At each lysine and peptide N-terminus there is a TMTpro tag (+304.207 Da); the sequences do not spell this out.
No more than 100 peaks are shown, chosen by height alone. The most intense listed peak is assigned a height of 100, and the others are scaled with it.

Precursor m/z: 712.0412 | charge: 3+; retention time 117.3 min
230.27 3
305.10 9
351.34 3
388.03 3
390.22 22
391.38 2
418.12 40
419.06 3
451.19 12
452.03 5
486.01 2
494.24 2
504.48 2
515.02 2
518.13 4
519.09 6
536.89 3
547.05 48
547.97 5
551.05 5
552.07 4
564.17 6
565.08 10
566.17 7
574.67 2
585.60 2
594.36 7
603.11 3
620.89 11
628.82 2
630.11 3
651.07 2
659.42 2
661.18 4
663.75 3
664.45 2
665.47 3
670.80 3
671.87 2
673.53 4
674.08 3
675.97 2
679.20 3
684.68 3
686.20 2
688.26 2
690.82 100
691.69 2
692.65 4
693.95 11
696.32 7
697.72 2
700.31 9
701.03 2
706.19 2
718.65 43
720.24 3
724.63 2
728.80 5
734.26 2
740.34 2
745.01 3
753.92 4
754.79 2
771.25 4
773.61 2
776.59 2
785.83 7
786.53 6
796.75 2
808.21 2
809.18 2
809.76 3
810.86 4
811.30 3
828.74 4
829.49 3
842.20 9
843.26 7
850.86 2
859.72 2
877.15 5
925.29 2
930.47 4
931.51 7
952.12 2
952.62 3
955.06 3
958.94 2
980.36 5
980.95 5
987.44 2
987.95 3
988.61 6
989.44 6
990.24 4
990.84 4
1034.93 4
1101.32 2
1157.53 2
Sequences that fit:
1. NFEIYADM[+15.9949]EHLK	0.90
Modified residues: oxidation on M8
Chemical formula: C84[13C]14H150N18[15N]4O28S
Monoisotopic mass: 2133.1062 Da
Error: -2.1 ppm
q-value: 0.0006
Residues whose order the peaks leave open: N1-I4, Y5-A6, M8-L11
Annotated peaks: {"547.05": "y6^2+", "451.19": "y1", "842.20": "b11^2+", "452.03": "y1 isotope", "808.21": "b4", "1157.53": "b7"}

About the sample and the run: Sample: Bacillus phage SPO1. The study asks which proteins in Bacillus phage SPO1-infected cell lysate bind the bacterial immune signal 3′3′-cGAMP, as part of discovering the anti-CBASS protein Acb4. Lysates were incubated with buffer, 3′3′-cGAMP or 3′3′-cGG, heated across a temperature gradient, and the soluble proteins were compared by TMT-multiplexed proteome integral solubility alteration (PISA) proteomics. Recorded for this sample: material: phage-infected cell lysate; extract: soluble protein after heat treatment (PISA); multiplexed conditions: buffer control, 3′3′-cGAMP 200 µM, 3′3′-cGG 200 µM; heat gradient 48–58 °C. The proteins had been digested by trypsin. Instrument: Orbitrap Eclipse, CID. Fragments were measured at unit resolution, so match them within 0.5 m/z.